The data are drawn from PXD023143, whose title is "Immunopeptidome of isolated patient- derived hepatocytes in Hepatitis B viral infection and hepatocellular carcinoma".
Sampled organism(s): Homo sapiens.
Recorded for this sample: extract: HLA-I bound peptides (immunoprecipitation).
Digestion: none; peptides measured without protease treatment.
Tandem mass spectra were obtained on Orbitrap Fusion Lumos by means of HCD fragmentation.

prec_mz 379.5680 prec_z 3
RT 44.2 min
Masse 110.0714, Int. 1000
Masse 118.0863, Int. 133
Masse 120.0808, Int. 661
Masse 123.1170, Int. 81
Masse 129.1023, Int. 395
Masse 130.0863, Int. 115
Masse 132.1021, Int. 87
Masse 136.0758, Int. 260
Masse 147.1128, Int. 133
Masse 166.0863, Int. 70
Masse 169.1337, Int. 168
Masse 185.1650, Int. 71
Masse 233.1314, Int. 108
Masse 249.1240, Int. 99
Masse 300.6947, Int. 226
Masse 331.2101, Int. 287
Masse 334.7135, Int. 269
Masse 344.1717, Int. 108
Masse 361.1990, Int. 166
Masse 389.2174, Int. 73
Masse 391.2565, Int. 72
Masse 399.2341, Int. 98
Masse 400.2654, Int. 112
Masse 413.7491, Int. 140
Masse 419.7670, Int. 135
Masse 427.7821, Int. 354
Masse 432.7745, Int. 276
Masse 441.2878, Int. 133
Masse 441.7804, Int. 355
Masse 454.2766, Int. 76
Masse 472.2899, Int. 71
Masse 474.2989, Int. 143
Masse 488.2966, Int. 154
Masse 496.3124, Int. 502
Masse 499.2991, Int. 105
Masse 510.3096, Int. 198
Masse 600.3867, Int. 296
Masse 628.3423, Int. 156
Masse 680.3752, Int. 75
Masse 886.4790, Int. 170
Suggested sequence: RELLRLTHV
Confidence in the match: 99%
Other contenders: n/a
Molecular formula: C50H89N17O13
Monoisotopic mass: 1135.6826 Da
Share of listed intensity explained: 30%
Bond coverage: 5 of 8
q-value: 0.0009
From protein: TBC1 domain family member 16 (TBC1D16, Q8TBP0)
Observed mass: 1135.682 Da
Order not shown by the fragments: R1-L3, L4-R5
Matched peaks: 110.0714 imm(H), 441.7804 b7^2, 432.7745 b7-18^2, 334.7135 b5^2, 510.3096 b8^2, 118.0863 y1, 399.2341 b3, 391.2565 b6^2